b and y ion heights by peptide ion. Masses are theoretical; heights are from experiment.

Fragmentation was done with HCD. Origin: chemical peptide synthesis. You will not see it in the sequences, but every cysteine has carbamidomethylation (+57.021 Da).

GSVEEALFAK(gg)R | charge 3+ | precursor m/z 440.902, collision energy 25
(1077.569 2) = y8
(948.526 9) = y7
(819.484 17) = y6
(748.446 21) = y5
(686.336 6) = b7
(635.362 100) = y4
(588.822 14) = y9++
(573.251 12) = b6
(539.288 19) = y8++
(502.214 3) = b5
(488.294 73) = y3
(474.767 7) = y7++
(417.257 23) = y2
(410.245 6) = y6++
(374.727 7) = y5++
(373.172 2) = b4
(318.185 26) = y4++
(244.651 4) = y3++
(244.129 2) = b3
(175.119 7) = y1
(145.061 14) = b2

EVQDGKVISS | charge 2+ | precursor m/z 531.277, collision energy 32
(869.473 15) = b8
(833.436 24) = y8
(756.389 28) = b7
(705.378 47) = y7
(657.320 8) = b6
(590.351 28) = y6
(417.222 5) = y8++
(405.234 4) = y4
(357.177 4) = b3
(306.166 6) = y3
(229.118 21) = b2
(193.082 100) = y2
(106.050 48) = y1

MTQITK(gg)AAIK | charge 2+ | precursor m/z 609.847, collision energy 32
(1087.647 17) = y9
(986.599 36) = y8
(959.498 6) = b8
(858.541 73) = y7
(745.457 100) = y6
(644.409 21) = y5
(575.286 3) = b5
(544.327 9) = y9++
(493.803 3) = y8++
(474.238 5) = b4
(402.271 21) = y4
(361.154 23) = b3
(331.234 12) = y3
(260.197 11) = y2
(233.095 16) = b2
(147.113 26) = y1

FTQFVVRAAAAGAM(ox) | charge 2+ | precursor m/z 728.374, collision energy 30
(1290.695 25) = b13
(1219.658 16) = b12
(1207.625 6) = y12
(1162.637 40) = b11
(1091.600 29) = b10
(1079.567 29) = y11
(1020.562 16) = b9
(932.498 23) = y10
(878.488 6) = b7
(833.430 25) = y9
(734.361 16) = y8
(436.186 17) = y5
(377.182 15) = b3
(365.149 29) = y4
(294.112 32) = y3
(237.090 32) = y2
(166.053 100) = y1